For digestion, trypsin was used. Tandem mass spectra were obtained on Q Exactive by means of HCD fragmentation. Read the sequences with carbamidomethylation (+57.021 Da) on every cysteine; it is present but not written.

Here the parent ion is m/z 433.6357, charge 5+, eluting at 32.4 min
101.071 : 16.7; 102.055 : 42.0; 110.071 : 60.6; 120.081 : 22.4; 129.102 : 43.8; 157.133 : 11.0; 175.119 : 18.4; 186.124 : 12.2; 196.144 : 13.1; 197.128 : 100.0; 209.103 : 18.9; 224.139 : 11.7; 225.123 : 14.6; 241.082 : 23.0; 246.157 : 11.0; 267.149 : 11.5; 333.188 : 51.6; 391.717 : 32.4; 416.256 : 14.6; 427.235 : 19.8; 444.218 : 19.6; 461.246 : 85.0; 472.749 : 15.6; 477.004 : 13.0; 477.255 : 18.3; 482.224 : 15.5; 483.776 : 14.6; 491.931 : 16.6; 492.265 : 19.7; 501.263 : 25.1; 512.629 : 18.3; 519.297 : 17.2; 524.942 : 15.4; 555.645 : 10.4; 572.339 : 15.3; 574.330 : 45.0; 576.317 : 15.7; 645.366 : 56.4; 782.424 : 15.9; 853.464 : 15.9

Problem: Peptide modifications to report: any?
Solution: No modification to report.

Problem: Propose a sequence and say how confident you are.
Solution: QLEEEGKAKNALAHALQSAR [0.99]

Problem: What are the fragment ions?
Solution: 461.246 (y(4)), 110.071 (Imm-H), 645.366 (y(6)), 333.188 (y(3)), 574.330 (y(5)), 102.055 (Imm-E), 391.717 (y(7) 2+), 427.235 (y(8) 2+), 444.218 (y(4)-NH3), 209.103 (int. AH), 175.119 (y(1)), 512.629 (y(15) 3+), 519.297 (y(10) 2+), 101.071 (a(1)), 853.464 (y(8)), 782.424 (y(7)), 576.317 (y(11) 2+), 482.224 (b(4)-H2O), 225.123 (b(2)-NH3), 483.776 (y(9) 2+), 186.124 (int. GK), 224.139 (b(2)-H2O), 246.157 (y(2)), 555.645 (y(16) 3+)

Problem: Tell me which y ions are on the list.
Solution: y1, y2, y3, y4, y5, y6, y7, y8, y9, y10, y11, y15 and y16.

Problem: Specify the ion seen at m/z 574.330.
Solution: m/z 574.330, ion y(5), the last 5 residues (LQSAR), charge 1+.